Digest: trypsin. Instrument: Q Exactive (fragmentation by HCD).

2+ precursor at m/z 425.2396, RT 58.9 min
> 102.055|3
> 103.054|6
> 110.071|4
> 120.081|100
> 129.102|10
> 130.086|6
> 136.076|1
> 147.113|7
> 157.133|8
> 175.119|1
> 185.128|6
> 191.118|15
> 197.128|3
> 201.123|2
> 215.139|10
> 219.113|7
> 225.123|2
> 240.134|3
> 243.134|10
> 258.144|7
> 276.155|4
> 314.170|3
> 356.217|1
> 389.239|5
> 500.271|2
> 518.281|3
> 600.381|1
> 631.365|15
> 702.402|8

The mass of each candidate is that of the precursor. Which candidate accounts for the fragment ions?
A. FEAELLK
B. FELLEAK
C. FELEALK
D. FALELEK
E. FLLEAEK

Chosen: D (FALELEK). b and y ions matched in the spectrum: 2 for A, 2 for B, 2 for C, 7 for D and 3 for E.

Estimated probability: 0.99
Peak labels: {"120.081": "imm(F)", "191.118": "a2", "631.365": "y5", "243.134": "internal-LE", "215.139": "internal-LE-CO", "129.102": "y1-H2O", "702.402": "y6", "157.133": "internal-AL-CO", "219.113": "b2", "147.113": "y1", "258.144": "y2-H2O", "185.128": "internal-AL", "130.086": "y1-NH3", "389.239": "y3", "276.155": "y2", "518.281": "y4", "314.170": "internal-ALE", "102.055": "imm(E)", "500.271": "y4-H2O", "225.123": "internal-LE-H2O", "356.217": "internal-LEL"}